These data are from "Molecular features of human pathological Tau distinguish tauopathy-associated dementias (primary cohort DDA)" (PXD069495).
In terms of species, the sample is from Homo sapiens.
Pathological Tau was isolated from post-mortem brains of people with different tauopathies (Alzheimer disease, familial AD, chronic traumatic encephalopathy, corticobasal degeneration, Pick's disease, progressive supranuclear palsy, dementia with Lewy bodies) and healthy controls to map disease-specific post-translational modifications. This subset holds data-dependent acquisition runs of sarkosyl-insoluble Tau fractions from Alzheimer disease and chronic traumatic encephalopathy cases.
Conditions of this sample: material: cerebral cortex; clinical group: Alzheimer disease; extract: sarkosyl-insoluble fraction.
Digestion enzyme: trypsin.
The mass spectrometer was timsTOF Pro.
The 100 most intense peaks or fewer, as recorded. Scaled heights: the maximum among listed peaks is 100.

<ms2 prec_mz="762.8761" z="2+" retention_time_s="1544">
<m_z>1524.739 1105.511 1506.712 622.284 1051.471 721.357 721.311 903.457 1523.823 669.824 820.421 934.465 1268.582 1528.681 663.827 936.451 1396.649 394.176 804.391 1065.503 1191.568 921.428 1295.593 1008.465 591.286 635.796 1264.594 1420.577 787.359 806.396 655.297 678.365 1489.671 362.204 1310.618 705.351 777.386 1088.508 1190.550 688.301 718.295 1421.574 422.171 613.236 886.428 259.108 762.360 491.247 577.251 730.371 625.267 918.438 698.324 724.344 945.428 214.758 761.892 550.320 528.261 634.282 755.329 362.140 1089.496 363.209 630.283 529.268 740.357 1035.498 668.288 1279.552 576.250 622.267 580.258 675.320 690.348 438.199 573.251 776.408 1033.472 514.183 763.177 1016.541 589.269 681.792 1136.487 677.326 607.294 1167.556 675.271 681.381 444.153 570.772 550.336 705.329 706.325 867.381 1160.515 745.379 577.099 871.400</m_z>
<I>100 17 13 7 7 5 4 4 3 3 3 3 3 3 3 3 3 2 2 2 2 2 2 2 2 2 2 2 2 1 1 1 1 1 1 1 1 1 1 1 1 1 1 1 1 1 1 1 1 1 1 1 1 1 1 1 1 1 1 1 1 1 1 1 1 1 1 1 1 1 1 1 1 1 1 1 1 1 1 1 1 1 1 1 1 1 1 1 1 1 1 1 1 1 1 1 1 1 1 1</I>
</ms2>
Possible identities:
1. KTETMNVVMETNK (0.99)
Modified residues: none
Molecular formula: C62H109N17O23S2
Monoisotopic mass: 1523.7324 Da
Share of listed intensity explained: 52%
Bonds covered: 10 of 12
Protein: Nucleoprotein TPR (TPR, P12270)
Protein positions: 1265-1277
Neutral mass: 1523.738 Da
Assigned peaks:
362.204 → y3
491.247 → y4
591.286 → b5
622.284 → y5
677.326 → a6
688.301 → b6-NH3
705.329 → b6
721.357 → y6
787.359 → b7-NH3
804.391 → b7
820.421 → y7
886.428 → b8-NH3
903.457 → b8
934.465 → y8
1065.503 → y9
1264.594 → b11
1295.593 → y11
1396.649 → y12
1524.739 → p